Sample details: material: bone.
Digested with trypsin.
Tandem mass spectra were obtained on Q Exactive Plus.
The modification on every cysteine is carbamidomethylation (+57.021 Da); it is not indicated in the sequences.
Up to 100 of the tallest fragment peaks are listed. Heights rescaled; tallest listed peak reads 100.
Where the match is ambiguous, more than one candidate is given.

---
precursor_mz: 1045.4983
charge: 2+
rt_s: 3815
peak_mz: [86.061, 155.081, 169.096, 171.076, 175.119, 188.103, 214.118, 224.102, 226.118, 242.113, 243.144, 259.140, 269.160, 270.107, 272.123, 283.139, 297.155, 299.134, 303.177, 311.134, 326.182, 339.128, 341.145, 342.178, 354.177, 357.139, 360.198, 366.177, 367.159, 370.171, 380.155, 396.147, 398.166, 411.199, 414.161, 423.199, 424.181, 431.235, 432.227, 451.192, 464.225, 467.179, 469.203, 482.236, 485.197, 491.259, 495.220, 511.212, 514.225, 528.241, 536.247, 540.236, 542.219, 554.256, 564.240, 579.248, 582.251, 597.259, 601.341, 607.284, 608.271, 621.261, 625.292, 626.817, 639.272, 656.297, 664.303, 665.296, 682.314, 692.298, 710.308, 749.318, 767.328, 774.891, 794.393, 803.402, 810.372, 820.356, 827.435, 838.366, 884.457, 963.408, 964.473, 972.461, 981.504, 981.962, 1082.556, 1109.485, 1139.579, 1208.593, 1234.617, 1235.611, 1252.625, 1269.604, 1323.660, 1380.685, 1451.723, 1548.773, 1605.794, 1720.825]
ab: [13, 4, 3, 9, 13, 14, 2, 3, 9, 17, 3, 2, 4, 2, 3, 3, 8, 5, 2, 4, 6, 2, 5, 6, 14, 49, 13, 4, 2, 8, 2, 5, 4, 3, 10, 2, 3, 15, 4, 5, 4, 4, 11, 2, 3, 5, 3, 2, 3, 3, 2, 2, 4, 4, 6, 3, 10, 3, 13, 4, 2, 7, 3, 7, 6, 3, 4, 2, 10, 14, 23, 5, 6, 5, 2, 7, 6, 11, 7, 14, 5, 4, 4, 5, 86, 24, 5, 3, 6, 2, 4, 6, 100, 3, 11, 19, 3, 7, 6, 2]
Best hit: GSPGSDGPAGAPGTPGPQ[+0.9840]GIAGQR
Confidence in the match: strong, 95%
Mods: deamidation on Q18
Calculated mass: 2088.9825 Da
Precursor error: -0.2 ppm
Explained intensity: 34%
Order not fixed by the main ion series: G1-P3, S5-P12, P17-Q18, G19-I20
Identified fragments: 981.504 (y10); 357.139 (internal PGSD); 242.113 (b3); 431.235 (y4); 175.119 (y1); 360.198 (y3); 601.341 (y6); 414.161 (internal PGSDG); 226.118 (internal GPA); 297.155 (internal PAGA); 827.435 (y8); 1139.579 (y12); 884.457 (y9); 299.134 (b4); 1082.556 (y11); 341.145 (internal DGPA); 283.139 (internal GPAG); 1109.485 (b14); 224.102 (b3-H2O); 303.177 (y2); 214.118 (a3); 511.212 (internal PGSDGP); 270.107 (internal DGP)